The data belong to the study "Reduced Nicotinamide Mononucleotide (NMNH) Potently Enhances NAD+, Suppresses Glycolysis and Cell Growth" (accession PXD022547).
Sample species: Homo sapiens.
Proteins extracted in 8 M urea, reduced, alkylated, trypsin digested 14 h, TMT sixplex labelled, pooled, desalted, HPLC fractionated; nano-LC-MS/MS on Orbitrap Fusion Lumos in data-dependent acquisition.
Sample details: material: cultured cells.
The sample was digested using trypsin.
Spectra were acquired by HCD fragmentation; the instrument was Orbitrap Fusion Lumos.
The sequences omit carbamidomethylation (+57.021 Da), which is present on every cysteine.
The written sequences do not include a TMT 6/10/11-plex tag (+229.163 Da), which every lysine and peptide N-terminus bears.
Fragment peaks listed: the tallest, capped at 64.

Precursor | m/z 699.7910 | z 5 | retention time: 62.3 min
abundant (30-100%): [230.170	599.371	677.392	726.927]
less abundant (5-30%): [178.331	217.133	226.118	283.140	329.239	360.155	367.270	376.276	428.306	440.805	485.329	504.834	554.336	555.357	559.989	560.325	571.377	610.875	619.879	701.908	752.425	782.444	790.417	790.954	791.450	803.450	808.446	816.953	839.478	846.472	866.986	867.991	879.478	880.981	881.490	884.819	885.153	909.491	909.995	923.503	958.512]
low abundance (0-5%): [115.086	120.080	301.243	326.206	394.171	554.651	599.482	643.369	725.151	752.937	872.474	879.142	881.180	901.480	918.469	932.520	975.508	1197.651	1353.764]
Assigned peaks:
mz,ion
376.276,y1 +K
367.270,y2++ +K
440.805,y3++ +F
504.834,y4++ +Q
555.357,y5++ +T
619.879,y6++ +E
1353.764,y7 +D
677.392,y7++
726.927,y8++ +V
790.954,y9++ +Q
839.478,y10++ +P
559.989,y10+++
867.991,y11++ +G
846.472,y16+++
884.819,y17+++ +D
329.239,b1 +V
428.306,b2 +V
485.329,b3 +G
599.371,b4 +N
958.512,b7 +PFD
701.908,b9++ +SK
752.425,b10++ +T
816.953,b11++ +E
880.981,b12++ +Q
909.491,b13++ +G
610.875,y6-H2O++
782.444,y9-NH3++
923.503,y12-NH3++
808.446,b11-NH3++
872.474,b12-NH3++
301.243,a1
571.377,a4
226.118,PQ internal
283.140,QGP internal
360.155,PFD internal
560.325,DSK internal
120.080,imm(F)
230.170,cleaved tag
791.450,y9++ isotope
881.490,b12++ isotope
885.153,y17+++ isotope
909.995,b13++ isotope
Rank 1: VVGNPFDSKTEQGPQVDETQFKK
Probability: 99%
Lower-ranked matches: none
Calculated mass: 3493.9228 Da | Error: -1.2 ppm | Share of listed intensity explained: 85% | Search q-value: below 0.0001 | Organism: Homo sapiens